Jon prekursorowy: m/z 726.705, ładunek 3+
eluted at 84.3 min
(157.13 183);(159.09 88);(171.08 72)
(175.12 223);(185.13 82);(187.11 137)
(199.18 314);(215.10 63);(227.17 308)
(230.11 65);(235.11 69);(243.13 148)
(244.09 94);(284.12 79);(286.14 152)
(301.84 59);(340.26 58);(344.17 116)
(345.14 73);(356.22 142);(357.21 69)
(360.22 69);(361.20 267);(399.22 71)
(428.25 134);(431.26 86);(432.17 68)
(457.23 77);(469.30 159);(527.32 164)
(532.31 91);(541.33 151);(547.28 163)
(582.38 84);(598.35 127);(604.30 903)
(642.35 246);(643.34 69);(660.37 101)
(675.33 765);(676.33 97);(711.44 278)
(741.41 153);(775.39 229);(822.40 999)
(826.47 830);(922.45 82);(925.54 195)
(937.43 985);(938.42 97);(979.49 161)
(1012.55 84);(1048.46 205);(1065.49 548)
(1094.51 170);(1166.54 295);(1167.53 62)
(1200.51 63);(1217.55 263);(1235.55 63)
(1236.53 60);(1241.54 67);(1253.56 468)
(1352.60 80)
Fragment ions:
ion	m/z
y1 +R	175.12
y2 +W	361.20
y3 +W	547.28
y4 +G	604.30
y5 +A	675.33
y6 +F	822.40
y7 +D	937.43
y8 +Q	1065.49
y9 +T	1166.54
y10 +S	1253.56
b2 +AL	185.13
b4 +KD	428.25
b5 +L	541.33
b6 +G	598.35
b7 +I	711.44
b7²⁺	356.22
b8 +D	826.47
b9 +V	925.54
y2-NH3	344.17
y8-NH3	1048.46
y10-H2O	1235.55
y10-NH3	1236.53
int. VS	187.11
int. DV	215.10
int. TQ	230.11
int. QD	244.09
int. DLG	286.14
int. TQD	345.14
int. LKD	357.21
int. DLGI	399.22
int. STQD	432.17
immonium W	159.09
Peptide: ALKDLGIDVSTQDFAGWWR (99%)
Modified residues: none | Molecular formula: C100H148N26O29 | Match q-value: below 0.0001 | Taxon: Sordaria macrospora

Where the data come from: The biological material was derived from Sordaria macrospora. Sample details: strain: R19027 (wild type); genotype: wild type; genome: PRJNA391581; material: mycelium; time: 7 days; medium: BMM liquid medium; method: trypsin digestion, pH 8. Digestion protease: trypsin.